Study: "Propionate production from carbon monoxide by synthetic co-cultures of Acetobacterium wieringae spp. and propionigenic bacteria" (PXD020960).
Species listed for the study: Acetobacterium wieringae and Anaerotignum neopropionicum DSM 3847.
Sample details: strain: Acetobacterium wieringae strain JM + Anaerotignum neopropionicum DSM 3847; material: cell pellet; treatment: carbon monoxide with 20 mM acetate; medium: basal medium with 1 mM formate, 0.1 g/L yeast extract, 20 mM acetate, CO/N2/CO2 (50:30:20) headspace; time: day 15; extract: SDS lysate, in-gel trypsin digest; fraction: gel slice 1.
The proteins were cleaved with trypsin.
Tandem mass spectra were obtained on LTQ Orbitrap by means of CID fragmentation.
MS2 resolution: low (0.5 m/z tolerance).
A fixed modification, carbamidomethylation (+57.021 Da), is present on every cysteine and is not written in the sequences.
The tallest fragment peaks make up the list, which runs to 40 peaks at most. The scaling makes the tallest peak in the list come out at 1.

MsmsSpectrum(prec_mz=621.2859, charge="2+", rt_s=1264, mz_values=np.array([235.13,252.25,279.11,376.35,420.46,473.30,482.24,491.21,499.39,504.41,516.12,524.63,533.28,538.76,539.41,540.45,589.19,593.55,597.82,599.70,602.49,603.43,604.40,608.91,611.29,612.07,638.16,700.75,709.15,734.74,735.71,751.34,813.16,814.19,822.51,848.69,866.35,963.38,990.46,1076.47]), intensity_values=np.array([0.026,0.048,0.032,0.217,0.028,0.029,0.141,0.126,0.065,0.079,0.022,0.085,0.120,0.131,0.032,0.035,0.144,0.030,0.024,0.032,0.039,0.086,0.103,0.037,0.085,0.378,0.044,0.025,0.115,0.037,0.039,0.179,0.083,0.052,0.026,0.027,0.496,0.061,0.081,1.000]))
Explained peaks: y2 (279.11) | y4 (491.21) | y5 (638.16) | y6 (709.15) | y7 (822.51) | y9 (990.46) | b5 (533.28) | b6 (604.40) | b7 (751.34) | b8 (866.35) | b9 (963.38) | b9++ (482.24) | b10 (1076.47) | b10++ (538.76) | b2-NH3 (235.13) | b7++ or y3 (376.35) | parent-H2O++ (612.07)
ID: NHPALAM(+15.99)DPIM(+15.99) (confident, 99%)
Mods: oxidation on M7 and oxidation on M11 | Error: -0.6 ppm | Bond coverage: 8 of 10 | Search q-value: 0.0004 | Measured neutral mass: 1240.557 Da | Order not shown by the fragments: N1-H2, P3-A4